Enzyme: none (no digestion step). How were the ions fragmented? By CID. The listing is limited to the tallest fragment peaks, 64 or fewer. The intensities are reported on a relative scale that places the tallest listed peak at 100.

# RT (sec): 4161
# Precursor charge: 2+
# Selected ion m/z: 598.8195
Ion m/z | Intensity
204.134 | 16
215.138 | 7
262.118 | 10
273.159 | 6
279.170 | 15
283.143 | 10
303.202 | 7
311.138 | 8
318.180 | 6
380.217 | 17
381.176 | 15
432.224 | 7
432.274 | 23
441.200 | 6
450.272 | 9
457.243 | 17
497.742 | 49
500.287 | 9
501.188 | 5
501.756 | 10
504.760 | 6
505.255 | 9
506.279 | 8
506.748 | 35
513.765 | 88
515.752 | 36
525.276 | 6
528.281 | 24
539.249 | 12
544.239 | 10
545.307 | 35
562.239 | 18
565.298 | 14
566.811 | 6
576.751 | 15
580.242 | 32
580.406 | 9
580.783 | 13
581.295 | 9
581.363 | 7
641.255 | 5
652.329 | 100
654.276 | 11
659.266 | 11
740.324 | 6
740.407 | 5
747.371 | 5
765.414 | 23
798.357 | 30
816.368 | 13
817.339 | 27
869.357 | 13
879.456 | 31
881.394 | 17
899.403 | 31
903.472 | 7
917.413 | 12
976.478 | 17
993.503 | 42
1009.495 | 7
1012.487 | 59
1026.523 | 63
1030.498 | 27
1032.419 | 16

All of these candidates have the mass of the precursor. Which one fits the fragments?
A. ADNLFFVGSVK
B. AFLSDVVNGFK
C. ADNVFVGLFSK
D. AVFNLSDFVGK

The answer is D. Series b and y, matched ions: 0 for A, 1 for B, 0 for C and 14 for D.

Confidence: 0.99
Marked peaks:
y2 204.134
int(FN) 262.118
y3 303.202
b3 318.180
b4 432.224
y4 450.272
y9-H2O^2 504.760
y9-NH3^2 505.255
y9^2 513.765
b5-NH3 528.281
b5 545.307
y5 565.298
y6 652.329
b7 747.371
y7 765.414
y8 879.456
b9-NH3 976.478
b9 993.503
y9-NH3 1009.495
y9 1026.523
Apparently also in the isolation window: EYYRGFTLF (2+, m/z 598.29): y2 279.170, y3 380.217, y6 740.407, b6 816.368, y7 903.472, b7 917.413, b8 1030.498